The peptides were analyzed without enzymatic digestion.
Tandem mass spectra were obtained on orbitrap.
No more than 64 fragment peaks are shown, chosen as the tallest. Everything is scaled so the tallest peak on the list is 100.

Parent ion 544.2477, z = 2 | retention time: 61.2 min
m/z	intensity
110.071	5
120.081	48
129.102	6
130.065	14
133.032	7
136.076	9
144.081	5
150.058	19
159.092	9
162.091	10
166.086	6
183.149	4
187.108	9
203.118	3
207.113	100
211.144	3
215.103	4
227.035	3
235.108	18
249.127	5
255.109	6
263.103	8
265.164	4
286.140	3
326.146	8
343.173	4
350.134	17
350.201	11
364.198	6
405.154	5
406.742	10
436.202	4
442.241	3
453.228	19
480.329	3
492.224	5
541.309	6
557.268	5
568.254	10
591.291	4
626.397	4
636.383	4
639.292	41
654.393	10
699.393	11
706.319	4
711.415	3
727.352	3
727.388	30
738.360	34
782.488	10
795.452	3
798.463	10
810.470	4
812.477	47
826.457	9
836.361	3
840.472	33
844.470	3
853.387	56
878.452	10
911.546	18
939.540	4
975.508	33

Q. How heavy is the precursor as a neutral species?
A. Take the m/z, subtract 1.00728, multiply what remains by 2, and you get 1086.481 Da.

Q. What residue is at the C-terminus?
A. Phenylalanine, written F.

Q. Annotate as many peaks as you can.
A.
a2	207.113
y7	853.387
Imm-F	120.081
y5	639.292
y6	738.360
y3	453.228
b2	235.108
b3	350.134
y4	568.254
internal DV-CO	187.108
internal FD	263.103
y1	166.086
internal DV	215.103
y3-NH3	436.202
internal ADR	343.173
internal DVA	286.140
y7-NH3	836.361
internal VADR	442.241

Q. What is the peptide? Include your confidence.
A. SFDVADRMF
Confidence: confident, 99%
Apparently also in the isolation window: IPLRSSWVM, charge 2, m/z 544.80; its peaks: y1 150.058, b2 211.144, y2 249.127, b4 480.329, b6 654.393, b7 840.472, y7 878.452, b8 939.540, y8 975.508